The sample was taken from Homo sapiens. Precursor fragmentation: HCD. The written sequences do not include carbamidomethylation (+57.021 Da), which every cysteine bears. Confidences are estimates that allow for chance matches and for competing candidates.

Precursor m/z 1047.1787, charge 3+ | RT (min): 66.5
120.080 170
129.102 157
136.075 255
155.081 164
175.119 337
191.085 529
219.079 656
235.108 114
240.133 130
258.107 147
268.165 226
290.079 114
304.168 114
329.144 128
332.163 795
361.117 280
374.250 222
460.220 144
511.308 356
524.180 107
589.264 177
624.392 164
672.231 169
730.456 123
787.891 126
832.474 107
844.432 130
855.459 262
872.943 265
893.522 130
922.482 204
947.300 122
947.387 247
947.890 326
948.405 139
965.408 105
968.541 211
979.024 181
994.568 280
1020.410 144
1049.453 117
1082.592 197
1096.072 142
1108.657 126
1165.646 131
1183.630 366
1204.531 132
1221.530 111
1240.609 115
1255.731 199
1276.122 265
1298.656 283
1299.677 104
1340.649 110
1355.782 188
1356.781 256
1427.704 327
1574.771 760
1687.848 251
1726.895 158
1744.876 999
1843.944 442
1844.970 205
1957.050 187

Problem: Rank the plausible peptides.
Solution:
  M(+15.99)ALQEACEAYLVGLFEDTNLCAIHAKR (99%)

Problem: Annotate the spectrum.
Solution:
- immonium F, 120.080
- immonium Y, 136.075
- b(2)-CH4SO, 155.081
- y(1), 175.119
- a(2), 191.085
- b(2), 219.079
- AY internal, 235.108
- QE internal, 258.107
- b(3)-CH4SO, 268.165
- CE internal, 290.079
- a(3), 304.168
- QEA internal, 329.144
- b(3), 332.163
- EAC internal, 361.117
- y(3), 374.250
- b(4), 460.220
- y(4), 511.308
- CEAY internal, 524.180
- b(5), 589.264
- y(5), 624.392
- y(13)^2, 787.891
- y(14)^2, 844.432
- y(7), 855.459
- y(15)^2, 872.943
- y(16)^2, 922.482
- y(8), 968.541
- y(17)^2, 979.024
- b(9), 1020.410
- y(9), 1082.592
- y(19)^2, 1096.072
- y(10), 1183.630
- y(21)^2, 1240.609
- y(22)^2, 1276.122
- y(11), 1298.656
- y(23)^2, 1340.649
- y(12), 1427.704
- y(13), 1574.771
- y(14), 1687.848
- y(15), 1744.876
- y(16), 1843.944

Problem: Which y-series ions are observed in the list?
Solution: y1, y3, y4, y5, y7, y8, y9, y10, y11, y12, y13, y14, y15, y16, y17, y19, y21, y22 and y23.

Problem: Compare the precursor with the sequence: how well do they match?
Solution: Computed m/z 1047.1718, giving +6.6 ppm error.

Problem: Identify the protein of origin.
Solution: Histone H3.1 (H3C1, P68431), residues 91 to 117.

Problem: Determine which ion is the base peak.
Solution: Assignment for m/z 1744.876: y(15), i.e. the last 15 residues (GLFEDTNLCAIHAKR), charge 1+.